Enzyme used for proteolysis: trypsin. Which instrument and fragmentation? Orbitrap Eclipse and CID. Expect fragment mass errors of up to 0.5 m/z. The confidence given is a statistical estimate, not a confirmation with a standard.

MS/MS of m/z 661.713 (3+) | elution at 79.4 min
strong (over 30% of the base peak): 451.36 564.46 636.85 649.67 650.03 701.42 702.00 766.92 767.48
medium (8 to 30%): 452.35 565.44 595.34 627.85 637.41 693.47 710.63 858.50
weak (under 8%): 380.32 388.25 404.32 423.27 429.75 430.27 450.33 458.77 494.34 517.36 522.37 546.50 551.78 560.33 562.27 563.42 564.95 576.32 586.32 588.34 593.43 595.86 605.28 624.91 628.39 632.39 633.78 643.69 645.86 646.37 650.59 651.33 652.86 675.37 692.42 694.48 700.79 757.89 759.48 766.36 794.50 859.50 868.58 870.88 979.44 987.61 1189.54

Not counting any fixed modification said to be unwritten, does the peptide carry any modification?
Yes, the peptide is modified: a TMTpro tag on the N-terminus and a TMTpro tag on K12.

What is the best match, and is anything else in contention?
- [TMTpro]-VQNLVEDSTELK[TMTpro] (99%)

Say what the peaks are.
404.32 b1
451.36 y1
452.35 y1 isotope
494.34 b6++
551.78 b7++
563.42 y7++
564.46 y2
595.34 b8++
628.39 b3-H2O
636.85 b9-H2O++
645.86 b9++
646.37 b3
693.47 y3
694.48 y3 isotope
701.42 b10-H2O++
710.63 b10++
759.48 b4
766.92 b11++
794.50 y4
858.50 b5
859.50 b5 isotope
987.61 b6

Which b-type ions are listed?
b1, b3, b4, b5, b6, b7, b8, b9, b10 and b11.